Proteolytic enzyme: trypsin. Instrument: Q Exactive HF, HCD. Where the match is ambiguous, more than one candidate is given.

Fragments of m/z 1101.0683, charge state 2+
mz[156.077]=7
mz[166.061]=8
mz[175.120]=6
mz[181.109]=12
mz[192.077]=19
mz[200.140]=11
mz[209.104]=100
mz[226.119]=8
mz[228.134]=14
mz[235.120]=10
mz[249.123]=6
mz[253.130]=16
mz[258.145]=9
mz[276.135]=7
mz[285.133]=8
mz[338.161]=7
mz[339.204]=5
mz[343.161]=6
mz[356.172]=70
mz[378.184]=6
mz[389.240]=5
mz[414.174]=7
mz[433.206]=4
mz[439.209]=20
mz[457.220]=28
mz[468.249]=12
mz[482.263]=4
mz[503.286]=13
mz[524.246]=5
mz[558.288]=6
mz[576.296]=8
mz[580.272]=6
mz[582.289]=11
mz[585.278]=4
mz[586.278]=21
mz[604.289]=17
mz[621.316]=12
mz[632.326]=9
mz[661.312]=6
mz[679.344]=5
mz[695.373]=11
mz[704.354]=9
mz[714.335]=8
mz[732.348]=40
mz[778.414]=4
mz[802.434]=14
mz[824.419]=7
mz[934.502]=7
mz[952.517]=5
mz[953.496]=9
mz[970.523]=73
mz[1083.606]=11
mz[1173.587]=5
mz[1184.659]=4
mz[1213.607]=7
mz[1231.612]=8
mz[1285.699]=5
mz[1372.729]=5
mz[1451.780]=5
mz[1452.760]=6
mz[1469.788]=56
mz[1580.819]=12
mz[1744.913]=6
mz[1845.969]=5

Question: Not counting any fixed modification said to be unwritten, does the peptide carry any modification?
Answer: Negative.

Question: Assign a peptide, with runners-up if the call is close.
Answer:
1. AHFTFQPSTTLPAGLENLEK (0.99)

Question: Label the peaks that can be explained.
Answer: 181.109 -> a2; 200.140 -> internal NL-CO; 209.104 -> b2; 226.119 -> internal QP; 228.134 -> internal NL; 249.123 -> internal FT; 258.145 -> y2-H2O; 276.135 -> internal FQ; 285.133 -> internal HF; 338.161 -> b3-H2O; 339.204 -> internal LPAG; 356.172 -> b3; 389.240 -> y3; 439.209 -> b4-H2O; 457.220 -> b4; 468.249 -> internal PAGLE; 503.286 -> y4; 576.296 -> a5; 582.289 -> internal PAGLEN; 586.278 -> b5-H2O; 604.289 -> b5; 632.326 -> y5; 704.354 -> a6; 714.335 -> b6-H2O; 732.348 -> b6; 802.434 -> y7; 952.517 -> y9-H2O; 953.496 -> y9-NH3; 970.523 -> y9; 1083.606 -> y10; 1184.659 -> y11; 1213.607 -> b11-H2O; 1231.612 -> b11; 1285.699 -> y12; 1372.729 -> y13; 1451.780 -> y14-H2O; 1452.760 -> y14-NH3; 1469.788 -> y14; 1580.819 -> y15-NH3; 1744.913 -> y16; 1845.969 -> y17

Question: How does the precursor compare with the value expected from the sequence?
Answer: Error +2.5 ppm vs. calculated m/z 1101.0655.

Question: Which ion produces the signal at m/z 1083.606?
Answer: The signal at m/z 1083.606 is annotated y10: the last 10 residues (LPAGLENLEK), charge 1+.

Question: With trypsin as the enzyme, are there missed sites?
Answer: None were missed.